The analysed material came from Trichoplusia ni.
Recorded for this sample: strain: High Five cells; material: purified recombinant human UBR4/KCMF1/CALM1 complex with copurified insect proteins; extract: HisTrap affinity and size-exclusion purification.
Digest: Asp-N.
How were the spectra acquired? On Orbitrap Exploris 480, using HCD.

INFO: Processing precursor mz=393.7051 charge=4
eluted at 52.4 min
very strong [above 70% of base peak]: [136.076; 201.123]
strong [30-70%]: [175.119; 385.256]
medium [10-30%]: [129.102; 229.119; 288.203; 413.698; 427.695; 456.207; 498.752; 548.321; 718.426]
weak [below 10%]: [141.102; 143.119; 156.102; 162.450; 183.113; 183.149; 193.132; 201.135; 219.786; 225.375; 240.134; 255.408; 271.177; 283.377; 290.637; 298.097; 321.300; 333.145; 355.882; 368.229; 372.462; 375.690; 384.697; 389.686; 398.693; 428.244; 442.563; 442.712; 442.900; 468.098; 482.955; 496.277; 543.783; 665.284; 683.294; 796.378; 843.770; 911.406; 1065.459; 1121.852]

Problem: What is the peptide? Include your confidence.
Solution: DIEKAC(+57.02)HGIYPLR - confident

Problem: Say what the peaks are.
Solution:
- 136.076: imm. Y
- 175.119: y1
- 193.132: y3++
- 201.123: a2
- 229.119: b2
- 271.177: y2-NH3
- 288.203: y2
- 298.097: C(+57.02)H internal
- 368.229: y3-NH3
- 385.256: y3
- 427.695: b7++
- 428.244: y7++
- 456.207: b8++
- 543.783: y9++
- 548.321: y4
- 718.426: y6
- 911.406: b8